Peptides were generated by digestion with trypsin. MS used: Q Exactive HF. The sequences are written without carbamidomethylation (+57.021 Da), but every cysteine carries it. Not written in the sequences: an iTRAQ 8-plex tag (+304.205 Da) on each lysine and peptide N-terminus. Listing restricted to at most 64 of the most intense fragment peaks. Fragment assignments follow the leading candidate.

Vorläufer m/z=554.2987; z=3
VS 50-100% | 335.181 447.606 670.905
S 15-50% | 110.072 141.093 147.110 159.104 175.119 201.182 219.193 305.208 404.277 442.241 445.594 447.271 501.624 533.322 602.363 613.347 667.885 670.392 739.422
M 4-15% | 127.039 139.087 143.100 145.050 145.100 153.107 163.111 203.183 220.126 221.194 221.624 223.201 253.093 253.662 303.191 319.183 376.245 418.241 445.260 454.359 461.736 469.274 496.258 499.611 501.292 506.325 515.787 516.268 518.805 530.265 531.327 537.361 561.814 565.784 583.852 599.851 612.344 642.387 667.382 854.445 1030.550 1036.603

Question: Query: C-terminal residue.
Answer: Arginine, symbol R.

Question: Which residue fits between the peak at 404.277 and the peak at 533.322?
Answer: A difference of 129.045 is observed; it matches glutamate (E), residue mass 129.043.

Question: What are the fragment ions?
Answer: 175.119 -> y1 +R | 418.241 -> y4 +VSG | 531.327 -> y5 +I | 602.363 -> y6 +A | 739.422 -> y7 +H | 854.445 -> y8 +D | 496.258 -> y9(2+) +H | 404.277 -> b1 +V | 533.322 -> b2 +E | 670.392 -> b3 +H | 461.736 -> b5(2+) +HD | 530.265 -> b6(2+) +H | 565.784 -> b7(2+) +A | 642.387 -> a3 | 110.072 -> immonium H

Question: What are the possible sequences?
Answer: VEHHDHAIVSGR - 0.99

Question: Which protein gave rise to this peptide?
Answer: Apoptosis-inducing factor 1, mitochondrial (C7M84_021250, A0A423S9X6), residues 549 to 560; it is shared, with other genes numbering 2.

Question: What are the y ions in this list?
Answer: y1, y4, y5, y6, y7, y8 and y9.